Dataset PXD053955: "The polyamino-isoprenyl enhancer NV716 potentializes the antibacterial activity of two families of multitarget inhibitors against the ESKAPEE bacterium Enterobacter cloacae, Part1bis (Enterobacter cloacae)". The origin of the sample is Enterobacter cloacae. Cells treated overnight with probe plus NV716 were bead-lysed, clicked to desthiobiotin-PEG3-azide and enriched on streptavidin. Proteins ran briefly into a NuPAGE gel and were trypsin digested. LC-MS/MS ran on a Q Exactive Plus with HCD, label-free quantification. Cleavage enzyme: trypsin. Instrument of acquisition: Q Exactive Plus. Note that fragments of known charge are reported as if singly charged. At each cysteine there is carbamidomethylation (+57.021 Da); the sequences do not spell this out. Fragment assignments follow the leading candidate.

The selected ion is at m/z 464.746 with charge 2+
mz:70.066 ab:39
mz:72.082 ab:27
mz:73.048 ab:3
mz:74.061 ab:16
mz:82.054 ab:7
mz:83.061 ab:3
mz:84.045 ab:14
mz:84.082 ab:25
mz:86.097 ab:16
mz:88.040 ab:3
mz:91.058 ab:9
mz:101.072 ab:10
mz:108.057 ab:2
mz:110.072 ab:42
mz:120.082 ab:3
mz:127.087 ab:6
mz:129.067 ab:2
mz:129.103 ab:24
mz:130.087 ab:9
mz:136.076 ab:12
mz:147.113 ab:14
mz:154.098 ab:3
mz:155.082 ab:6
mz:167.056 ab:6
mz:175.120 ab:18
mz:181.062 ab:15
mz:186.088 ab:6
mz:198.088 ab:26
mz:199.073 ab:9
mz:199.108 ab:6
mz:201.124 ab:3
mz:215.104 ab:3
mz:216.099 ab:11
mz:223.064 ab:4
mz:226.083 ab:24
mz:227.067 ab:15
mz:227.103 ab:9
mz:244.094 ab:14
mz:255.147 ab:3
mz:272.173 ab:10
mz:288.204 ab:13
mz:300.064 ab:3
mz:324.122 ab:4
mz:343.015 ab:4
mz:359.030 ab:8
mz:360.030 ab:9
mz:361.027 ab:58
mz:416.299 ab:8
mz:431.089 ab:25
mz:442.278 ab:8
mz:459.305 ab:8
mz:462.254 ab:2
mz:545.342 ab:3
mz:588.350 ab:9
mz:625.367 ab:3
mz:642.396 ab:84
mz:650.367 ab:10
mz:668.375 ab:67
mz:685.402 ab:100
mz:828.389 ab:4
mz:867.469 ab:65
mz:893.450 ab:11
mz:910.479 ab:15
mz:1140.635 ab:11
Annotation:
- 175.120: y_1
- 288.204: y_2
- 459.305: y_3
- 588.350: y_4
- 685.402: y_5
- 244.094: b_2
- 442.278: y_3-NH3
- 668.375: y_5-NH3
- 226.083: b_2-H2O
- 227.067: b_2-NH3
- 324.122: b_3-NH3
- 101.072: a_1
- 216.099: a_2
- 70.066: immonium P
- 84.045: immonium E-H2O
- 86.097: immonium L/I
- 88.040: immonium D
Suggested sequence: QDPEK(carb)LR - high, 90%
Mods: carbamylation on K5 | Monoisotopic mass: 927.4774 Da | Intensity explained: 37% | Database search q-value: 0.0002 | Source protein: Tryptophan--tRNA ligase (trpS, A0A4Q2E5H9) | Location: 51-57 | Precursor neutral mass: 927.477 Da